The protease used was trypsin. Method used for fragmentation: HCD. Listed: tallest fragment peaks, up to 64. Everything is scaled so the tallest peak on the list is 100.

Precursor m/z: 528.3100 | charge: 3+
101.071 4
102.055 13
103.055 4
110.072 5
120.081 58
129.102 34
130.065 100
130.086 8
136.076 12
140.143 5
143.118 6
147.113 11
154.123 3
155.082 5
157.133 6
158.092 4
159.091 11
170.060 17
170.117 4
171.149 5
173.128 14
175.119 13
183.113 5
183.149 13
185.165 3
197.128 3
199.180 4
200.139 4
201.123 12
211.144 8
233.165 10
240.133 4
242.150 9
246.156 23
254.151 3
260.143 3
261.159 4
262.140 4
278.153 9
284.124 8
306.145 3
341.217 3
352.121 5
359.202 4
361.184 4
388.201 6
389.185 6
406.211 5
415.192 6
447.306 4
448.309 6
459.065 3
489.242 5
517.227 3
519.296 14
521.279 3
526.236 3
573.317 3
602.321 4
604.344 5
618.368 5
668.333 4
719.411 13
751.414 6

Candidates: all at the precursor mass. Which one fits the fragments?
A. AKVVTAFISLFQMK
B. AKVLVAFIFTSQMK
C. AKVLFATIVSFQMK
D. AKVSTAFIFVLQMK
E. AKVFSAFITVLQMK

Answer: E
Compare the matched b and y ions: 4 for A, 4 for B, 4 for C, 6 for D and 9 for E.

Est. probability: 90%
Ion assignments:
120.08 → immonium F
129.10 → y1-18
519.30 → y4
719.41 → y6
147.11 → y1
278.15 → y2
130.09 → y1-17
751.41 → b7
389.19 → y3-17
388.20 → y3-18
604.34 → b6
618.37 → y5
406.21 → y3
183.11 → b2-17
200.14 → b2
101.07 → immonium Q
341.22 → int(VLQ)
260.14 → y2-18
306.15 → int(FSA)